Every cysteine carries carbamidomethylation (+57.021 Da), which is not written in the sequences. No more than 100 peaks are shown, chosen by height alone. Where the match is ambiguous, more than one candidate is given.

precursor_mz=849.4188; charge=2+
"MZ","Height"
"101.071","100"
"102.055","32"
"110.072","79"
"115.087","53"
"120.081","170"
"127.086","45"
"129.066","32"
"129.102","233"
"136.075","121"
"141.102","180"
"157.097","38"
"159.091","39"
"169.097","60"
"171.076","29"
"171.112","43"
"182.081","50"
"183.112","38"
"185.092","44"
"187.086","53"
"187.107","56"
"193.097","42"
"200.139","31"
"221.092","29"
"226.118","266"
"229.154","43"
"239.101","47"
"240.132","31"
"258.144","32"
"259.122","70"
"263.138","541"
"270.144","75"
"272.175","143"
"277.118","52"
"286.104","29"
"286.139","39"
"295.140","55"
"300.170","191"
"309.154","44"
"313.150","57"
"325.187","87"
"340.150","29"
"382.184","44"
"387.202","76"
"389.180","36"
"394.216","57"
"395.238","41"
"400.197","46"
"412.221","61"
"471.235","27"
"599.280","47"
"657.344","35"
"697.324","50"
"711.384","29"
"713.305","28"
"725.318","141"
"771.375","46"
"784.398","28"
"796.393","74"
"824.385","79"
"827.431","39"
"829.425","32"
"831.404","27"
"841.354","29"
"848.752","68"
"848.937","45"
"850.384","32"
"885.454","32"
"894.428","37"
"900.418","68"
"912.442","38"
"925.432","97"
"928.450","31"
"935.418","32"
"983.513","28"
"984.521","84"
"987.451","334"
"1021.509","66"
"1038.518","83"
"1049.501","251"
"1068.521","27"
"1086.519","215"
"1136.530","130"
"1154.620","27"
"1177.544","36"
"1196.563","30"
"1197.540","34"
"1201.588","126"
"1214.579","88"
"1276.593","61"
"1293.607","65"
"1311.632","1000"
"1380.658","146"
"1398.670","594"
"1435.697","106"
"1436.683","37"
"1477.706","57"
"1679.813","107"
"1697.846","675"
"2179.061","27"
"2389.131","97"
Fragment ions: y2 +PF at 263.14, y3 +H at 400.20, y4 +A at 471.24, y7 +DGK at 771.38, y8 +E at 900.42, y9 +S at 987.45, y10 +V at 1086.52, y11 +Q at 1214.58, y12 +P at 1311.63, y13 +S at 1398.67, b2 +LW at 300.17, b3 +S at 387.20, b6 +PQV at 711.38, b13 at 1435.70, y3-H2O at 382.18, y11-H2O at 1196.56, y11-NH3 at 1197.54, y11-NH3^2 at 599.28, y13-H2O at 1380.66, a2 at 272.18, SP-CO internal at 157.10, VS-H2O internal at 169.10, SP internal at 185.09, VS internal at 187.11, KA internal at 200.14, PQ internal at 226.12, SPQ-H2O internal at 295.14, SPQ internal at 313.15, PQV internal at 325.19, SPQV internal at 412.22, Q immonium at 101.07, E immonium at 102.06, H immonium at 110.07, F immonium at 120.08, W immonium at 159.09
Likeliest peptide: LWSPQVSEDGKAHPF (prob. 99%)
Explained intensity: 52% | Species: Mus musculus

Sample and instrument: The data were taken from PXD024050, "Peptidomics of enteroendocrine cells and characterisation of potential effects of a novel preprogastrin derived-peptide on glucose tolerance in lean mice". The biological source of the sample is Mus musculus. FACS-sorted cells or tissue homogenised in 6 M guanidine HCl, 80% acetonitrile precipitation, HLB µElution SPE, reduction and alkylation; nano-flow LC-MS/MS on Q Exactive Plus, data-dependent acquisition, PEAKS identification. Protease digestion: not performed.